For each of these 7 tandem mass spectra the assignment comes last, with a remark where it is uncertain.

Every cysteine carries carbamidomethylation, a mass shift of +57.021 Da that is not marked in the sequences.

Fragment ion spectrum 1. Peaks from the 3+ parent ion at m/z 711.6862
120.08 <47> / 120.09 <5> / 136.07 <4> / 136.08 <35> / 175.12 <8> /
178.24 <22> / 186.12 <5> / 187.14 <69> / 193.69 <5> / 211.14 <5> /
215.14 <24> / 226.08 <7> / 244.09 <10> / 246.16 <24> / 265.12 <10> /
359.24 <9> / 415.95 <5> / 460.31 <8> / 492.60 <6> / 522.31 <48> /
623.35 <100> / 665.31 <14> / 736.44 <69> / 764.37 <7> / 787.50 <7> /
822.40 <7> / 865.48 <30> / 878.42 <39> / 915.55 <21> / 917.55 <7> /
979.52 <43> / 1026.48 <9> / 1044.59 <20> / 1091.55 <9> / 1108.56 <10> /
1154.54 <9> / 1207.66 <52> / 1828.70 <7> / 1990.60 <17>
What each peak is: [(175.12, "y1"), (246.16, "y2"), (359.24, "y3"), (522.31, "y4"), (623.35, "y5"), (736.44, "y6"), (865.48, "y7"), (979.52, "y8"), (1108.56, "y9"), (211.14, "b2"), (665.31, "b6"), (764.37, "b7"), (878.42, "b9"), (1154.54, "b11"), (1091.55, "y9-NH3"), (187.14, "int. LT-CO"), (215.14, "int. LT"), (226.08, "int. EN-H2O"), (244.09, "int. EN"), (265.12, "int. TY"), (120.08, "immonium F"), (136.08, "immonium Y")]
Rank 1: LPHDAMVGGFENELTYIAR
ID confidence: very strong, 99%
PTMs: none | Neutral mass: 2132.037 Da

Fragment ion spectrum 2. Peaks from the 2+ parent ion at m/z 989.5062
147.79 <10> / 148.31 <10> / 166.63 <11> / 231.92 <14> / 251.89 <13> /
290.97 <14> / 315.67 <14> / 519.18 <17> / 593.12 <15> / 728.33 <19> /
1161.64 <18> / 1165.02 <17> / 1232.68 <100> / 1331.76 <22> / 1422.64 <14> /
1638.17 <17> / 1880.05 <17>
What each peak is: [(1161.64, "y11"), (1232.68, "y12"), (1331.76, "y13"), (519.18, "b4"), (728.33, "b6-H2O")]
Rank 1: EMEEKVATTLSGLEAELK
ID confidence: weak, 60%
Neutral mass: 1976.998 Da

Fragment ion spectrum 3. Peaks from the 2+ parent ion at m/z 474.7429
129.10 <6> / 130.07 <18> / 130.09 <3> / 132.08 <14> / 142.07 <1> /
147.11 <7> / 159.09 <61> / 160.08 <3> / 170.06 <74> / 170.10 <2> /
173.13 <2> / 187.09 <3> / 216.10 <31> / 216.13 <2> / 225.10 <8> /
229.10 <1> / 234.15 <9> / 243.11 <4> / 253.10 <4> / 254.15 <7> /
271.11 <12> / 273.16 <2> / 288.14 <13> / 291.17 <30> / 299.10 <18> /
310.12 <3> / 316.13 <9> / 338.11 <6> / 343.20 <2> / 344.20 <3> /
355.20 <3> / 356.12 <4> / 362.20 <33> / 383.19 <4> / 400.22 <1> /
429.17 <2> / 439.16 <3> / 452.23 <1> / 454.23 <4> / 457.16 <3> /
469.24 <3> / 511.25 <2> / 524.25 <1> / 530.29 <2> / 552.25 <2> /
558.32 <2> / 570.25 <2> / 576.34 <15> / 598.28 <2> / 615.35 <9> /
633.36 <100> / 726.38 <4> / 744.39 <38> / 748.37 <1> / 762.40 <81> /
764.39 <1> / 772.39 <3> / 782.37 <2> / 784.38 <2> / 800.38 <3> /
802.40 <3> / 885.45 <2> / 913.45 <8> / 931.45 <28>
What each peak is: [(147.11, "y1"), (234.15, "y2"), (291.17, "y3"), (362.20, "y4"), (576.34, "y6"), (633.36, "y7"), (762.40, "y8"), (316.13, "b2"), (129.10, "y1-H2O"), (130.09, "y1-NH3"), (216.13, "y2-H2O"), (273.16, "y3-H2O"), (344.20, "y4-H2O"), (558.32, "y6-H2O"), (615.35, "y7-H2O"), (744.39, "y8-H2O"), (288.14, "a2"), (343.20, "int. GTLA"), (159.09, "immonium W")]
Rank 1: WEGTLAGSK
ID confidence: very strong, 99%
PTMs: none | Neutral mass: 947.471 Da

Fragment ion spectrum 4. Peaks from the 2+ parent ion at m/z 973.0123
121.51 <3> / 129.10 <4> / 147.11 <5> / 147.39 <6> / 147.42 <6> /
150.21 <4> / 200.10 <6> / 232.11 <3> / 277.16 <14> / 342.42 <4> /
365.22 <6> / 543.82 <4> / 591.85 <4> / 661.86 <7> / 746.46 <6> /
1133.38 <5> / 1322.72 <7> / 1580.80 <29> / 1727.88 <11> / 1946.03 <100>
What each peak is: [(147.11, "y1"), (365.22, "y3"), (277.16, "b2"), (746.46, "b6"), (1322.72, "b11"), (661.86, "b11++"), (1580.80, "b13"), (1727.88, "b14"), (129.10, "y1-H2O")]
Rank 1: YLLTVRPHLNDEEFAK
ID confidence: strong, 90%
PTMs: none | Neutral mass: 1944.010 Da

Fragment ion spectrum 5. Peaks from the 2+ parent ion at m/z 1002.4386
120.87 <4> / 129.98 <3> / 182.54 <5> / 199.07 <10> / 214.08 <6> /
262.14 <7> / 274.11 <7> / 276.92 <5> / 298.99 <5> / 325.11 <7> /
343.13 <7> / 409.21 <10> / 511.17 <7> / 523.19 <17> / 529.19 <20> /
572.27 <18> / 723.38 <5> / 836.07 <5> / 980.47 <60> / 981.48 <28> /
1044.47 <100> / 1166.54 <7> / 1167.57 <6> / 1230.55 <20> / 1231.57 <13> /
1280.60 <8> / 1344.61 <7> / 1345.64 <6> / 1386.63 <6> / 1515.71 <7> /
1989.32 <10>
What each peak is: [(262.14, "y2"), (409.21, "y3"), (1044.47, "y8"), (1230.55, "y9"), (1344.61, "y10"), (274.11, "b3"), (980.47, "y8-CH4SO"), (1280.60, "y10-CH4SO"), (199.07, "b2-H2O"), (343.13, "b4-H2O"), (529.19, "b6-H2O")]
Rank 1: ESGSEGINWPYM(+15.99)DLFDK
ID confidence: strong, 90%
PTMs: oxidation on M12 | Neutral mass: 2002.863 Da

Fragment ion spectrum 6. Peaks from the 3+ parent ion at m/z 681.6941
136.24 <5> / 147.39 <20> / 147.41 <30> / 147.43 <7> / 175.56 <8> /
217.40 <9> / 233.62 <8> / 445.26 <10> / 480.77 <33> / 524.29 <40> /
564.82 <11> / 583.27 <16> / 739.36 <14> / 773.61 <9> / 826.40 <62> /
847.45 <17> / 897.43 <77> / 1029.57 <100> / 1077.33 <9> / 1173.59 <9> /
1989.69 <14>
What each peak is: [(583.27, "y5"), (739.36, "y7"), (826.40, "y8"), (897.43, "y9"), (445.26, "b9++"), (480.77, "b10++"), (524.29, "b11++"), (1029.57, "b11-H2O"), (564.82, "b12-H2O++")]
Rank 1: GIHRPLGSAASVASGVGSEYK
ID confidence: strong, 90%
PTMs: none | Neutral mass: 2042.060 Da

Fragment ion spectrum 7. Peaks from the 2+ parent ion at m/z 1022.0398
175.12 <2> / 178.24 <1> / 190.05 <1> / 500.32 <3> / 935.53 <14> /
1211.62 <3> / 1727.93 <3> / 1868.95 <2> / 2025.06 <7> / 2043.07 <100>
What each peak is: [(175.12, "y1"), (500.32, "y8++"), (1727.93, "y14"), (1868.95, "b16"), (2043.07, "precursor")]
Rank 1: VSENQEIEDRLESLILR
ID confidence: weak, 60%
Neutral mass: 2042.065 Da

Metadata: Species in the dataset: Spodoptera frugiperda and Trichoplusia ni. The protease here was trypsin. Peaks come from MaxQuant's processed lists, in which most multiply charged fragments are given as 1+.